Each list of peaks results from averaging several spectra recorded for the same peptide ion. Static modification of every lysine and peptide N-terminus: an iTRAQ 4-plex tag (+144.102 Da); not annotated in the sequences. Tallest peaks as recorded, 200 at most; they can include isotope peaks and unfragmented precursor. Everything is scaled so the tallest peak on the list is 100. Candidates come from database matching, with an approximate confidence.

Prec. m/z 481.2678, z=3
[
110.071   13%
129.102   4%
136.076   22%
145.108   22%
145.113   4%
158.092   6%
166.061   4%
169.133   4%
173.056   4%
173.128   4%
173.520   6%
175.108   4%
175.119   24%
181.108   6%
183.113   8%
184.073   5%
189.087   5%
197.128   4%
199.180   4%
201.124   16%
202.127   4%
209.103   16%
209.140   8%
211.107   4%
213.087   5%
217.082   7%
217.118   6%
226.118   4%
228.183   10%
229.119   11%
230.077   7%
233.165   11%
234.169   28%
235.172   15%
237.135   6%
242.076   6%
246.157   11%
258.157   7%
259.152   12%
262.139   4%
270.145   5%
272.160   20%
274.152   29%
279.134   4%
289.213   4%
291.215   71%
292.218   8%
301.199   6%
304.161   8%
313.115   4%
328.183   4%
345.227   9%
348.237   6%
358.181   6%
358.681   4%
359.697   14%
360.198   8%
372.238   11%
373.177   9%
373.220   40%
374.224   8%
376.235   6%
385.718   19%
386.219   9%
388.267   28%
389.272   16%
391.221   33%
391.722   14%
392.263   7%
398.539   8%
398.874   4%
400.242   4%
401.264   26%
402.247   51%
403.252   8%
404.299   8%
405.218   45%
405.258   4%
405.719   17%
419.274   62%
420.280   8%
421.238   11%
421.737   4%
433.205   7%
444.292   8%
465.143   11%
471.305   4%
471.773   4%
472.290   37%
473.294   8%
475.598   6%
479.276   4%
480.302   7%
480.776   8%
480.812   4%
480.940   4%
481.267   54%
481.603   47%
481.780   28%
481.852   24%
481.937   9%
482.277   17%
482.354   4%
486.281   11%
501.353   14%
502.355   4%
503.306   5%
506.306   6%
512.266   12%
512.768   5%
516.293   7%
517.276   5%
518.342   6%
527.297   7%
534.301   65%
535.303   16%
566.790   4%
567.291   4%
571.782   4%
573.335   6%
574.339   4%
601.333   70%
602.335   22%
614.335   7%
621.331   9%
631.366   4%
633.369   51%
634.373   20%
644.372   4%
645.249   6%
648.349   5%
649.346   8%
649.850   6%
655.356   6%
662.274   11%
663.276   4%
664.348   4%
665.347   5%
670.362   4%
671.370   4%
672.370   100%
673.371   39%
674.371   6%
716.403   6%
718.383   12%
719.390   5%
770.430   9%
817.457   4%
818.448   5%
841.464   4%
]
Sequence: EVVEAHVDQK (99%)
Molecular formula: C57[13C]6H104N16[15N]2O20
Matched intensity: 60%
Cleavages seen: 9 of 9
Marked peaks:
y1 +K	291.215
y2 +Q	419.274
y3 +D	534.301
y4 +V	633.369
y5 +H	770.430
y5^2	385.718
y6 +A	841.464
y6^2	421.238
b1 +E	274.152
b2 +V	373.220
b3 +V	472.290
b4 +E	601.333
b5 +A	672.370
b6^2 +H	405.218
b8^2 +VD	512.266
y2-H2O	401.264
y2-NH3	402.247
y3-H2O	516.293
y3-NH3	517.276
b9-H2O^2	567.291
a1	246.157
a2	345.227
a3	444.292
a4	573.335
a5	644.372
precursor-NH3^3	475.598
precursor^3	481.267
int AH-CO	181.108
int VE-CO	201.124
int AH	209.103
int HV-CO	209.140
int VE-H2O	211.107
int VE	229.119
int HV	237.135
int VVE	328.183
immonium H	110.071
whole tag	145.108
int VE-CO+i	202.127
y1+i	292.218
b2+i	374.224
y5^2+i	386.219
y2-NH3+i	403.252
b6^2+i	405.719
y2+i	420.280
y6^2+i	421.737
b3+i	473.294
precursor^3+i	481.603
precursor^3+2i	481.937
b8^2+i	512.768
y3+i	535.303
a4+i	574.339
b4+i	602.335
y4+i	634.373
b5+i	673.371
b5+2i	674.371

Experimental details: Origin (species): Plasmodium falciparum. MS/MS fragmentation: HCD.